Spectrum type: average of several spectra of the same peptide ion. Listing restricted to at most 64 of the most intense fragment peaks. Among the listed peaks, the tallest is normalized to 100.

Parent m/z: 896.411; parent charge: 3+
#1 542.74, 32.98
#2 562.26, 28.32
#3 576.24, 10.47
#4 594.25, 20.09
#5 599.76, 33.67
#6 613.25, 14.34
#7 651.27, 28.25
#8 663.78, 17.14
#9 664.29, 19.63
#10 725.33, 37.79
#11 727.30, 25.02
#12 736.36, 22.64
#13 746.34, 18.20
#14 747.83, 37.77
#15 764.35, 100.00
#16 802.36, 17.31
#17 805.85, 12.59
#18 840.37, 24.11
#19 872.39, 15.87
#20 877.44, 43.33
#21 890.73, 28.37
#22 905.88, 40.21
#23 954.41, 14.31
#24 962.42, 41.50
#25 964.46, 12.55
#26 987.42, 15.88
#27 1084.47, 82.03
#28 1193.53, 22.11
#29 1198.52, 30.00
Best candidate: VMDFTGILSNDPAQNPDFYSWNR, probability 0.99
PTMs: none
Elemental formula: C120H171N31O38S
Cleavages seen: 13 of 22
Identified fragments: 542.74 is y8++, 562.26 is y4, 576.24 is b5-H2O, 594.25 is b5, 599.76 is y9++, 651.27 is b6, 663.78 is y10++, 664.29 is y10++ M+1, 725.33 is y5, 736.36 is a7, 746.34 is b7-H2O, 747.83 is y12++, 764.35 is b7, 872.39 is y6, 877.44 is b8, 890.73 is p-NH3+++, 905.88 is y15++, 962.42 is y16++, 964.46 is b9, 987.42 is y7, 1084.47 is y8, 1193.53 is b11, 1198.52 is y9

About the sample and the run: The sample analysed here came from Zea mays. The fragments were produced by CID.